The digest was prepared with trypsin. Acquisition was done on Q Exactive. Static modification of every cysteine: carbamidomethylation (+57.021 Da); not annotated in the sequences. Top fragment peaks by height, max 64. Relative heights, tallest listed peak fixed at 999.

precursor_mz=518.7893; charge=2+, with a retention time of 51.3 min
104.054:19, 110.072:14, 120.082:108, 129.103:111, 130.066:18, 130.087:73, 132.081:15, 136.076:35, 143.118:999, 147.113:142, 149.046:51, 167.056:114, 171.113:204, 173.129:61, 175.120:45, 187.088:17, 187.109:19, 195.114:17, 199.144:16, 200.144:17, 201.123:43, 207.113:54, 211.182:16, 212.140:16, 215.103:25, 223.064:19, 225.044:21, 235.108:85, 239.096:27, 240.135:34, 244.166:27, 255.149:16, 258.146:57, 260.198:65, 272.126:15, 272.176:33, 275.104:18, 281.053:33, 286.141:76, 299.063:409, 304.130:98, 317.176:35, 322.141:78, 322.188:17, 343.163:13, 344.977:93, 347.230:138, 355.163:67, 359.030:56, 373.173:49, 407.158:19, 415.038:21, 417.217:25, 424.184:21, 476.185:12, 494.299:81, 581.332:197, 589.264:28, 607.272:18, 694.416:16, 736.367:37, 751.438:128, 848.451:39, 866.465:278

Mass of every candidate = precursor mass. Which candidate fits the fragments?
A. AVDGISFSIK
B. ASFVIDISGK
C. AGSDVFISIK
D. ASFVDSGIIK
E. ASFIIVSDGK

Option A.

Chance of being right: 0.99
Explained peaks: 120.082: Imm-F | 129.103: y1-18 | 130.087: y1-17 | 143.118: a2 | 147.113: y1 | 171.113: b2 | 173.129: internal IS-28 | 187.109: internal VD-28 | 201.123: internal IS | 207.113: internal SF-28 | 215.103: internal VD | 235.108: internal SF | 258.146: a3 | 260.198: y2 | 272.126: internal VDG | 286.141: b3 | 304.130: internal SFS-18 | 322.141: internal SFS | 343.163: b4 | 347.230: y3 | 373.173: internal DGIS | 494.299: y4 | 581.332: y5 | 694.416: y6 | 751.438: y7 | 848.451: y8-18 | 866.465: y8